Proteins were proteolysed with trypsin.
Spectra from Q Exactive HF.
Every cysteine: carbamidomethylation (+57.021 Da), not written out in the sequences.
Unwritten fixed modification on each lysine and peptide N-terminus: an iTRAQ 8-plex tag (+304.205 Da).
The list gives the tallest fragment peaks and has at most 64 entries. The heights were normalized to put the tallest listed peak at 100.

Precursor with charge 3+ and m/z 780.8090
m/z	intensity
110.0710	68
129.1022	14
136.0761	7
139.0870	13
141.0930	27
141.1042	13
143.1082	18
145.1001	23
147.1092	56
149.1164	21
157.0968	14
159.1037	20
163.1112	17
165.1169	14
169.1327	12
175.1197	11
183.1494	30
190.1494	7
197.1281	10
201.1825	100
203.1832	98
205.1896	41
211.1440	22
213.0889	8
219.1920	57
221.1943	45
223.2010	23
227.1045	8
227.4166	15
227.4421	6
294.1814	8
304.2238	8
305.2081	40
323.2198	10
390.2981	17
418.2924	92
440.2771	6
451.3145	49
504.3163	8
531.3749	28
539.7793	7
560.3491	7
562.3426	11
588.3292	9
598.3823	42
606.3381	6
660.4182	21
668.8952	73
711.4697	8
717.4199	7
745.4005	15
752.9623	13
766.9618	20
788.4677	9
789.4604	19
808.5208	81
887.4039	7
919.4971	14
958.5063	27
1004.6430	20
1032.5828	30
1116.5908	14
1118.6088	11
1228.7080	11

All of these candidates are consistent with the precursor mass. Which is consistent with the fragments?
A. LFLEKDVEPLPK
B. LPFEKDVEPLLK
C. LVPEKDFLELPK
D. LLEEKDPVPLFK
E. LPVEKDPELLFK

Option D, LLEEKDPVPLFK. Matched b and y fragment ions: 2 for A, 2 for B, 2 for C, 12 for D and 4 for E.

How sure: secure, 99%
Interpreted peaks: {"418.2924": "b1+", "808.5208": "y4+", "668.8952": "b6++", "451.3145": "y1+", "598.3823": "y2+", "305.2081": "intact tag", "531.3749": "b2+", "660.4182": "b3+", "1004.6430": "y6+", "766.9618": "b8++", "789.4604": "b4+", "390.2981": "a1+", "294.1814": "internal PVP", "711.4697": "y3+", "717.4199": "b7++"}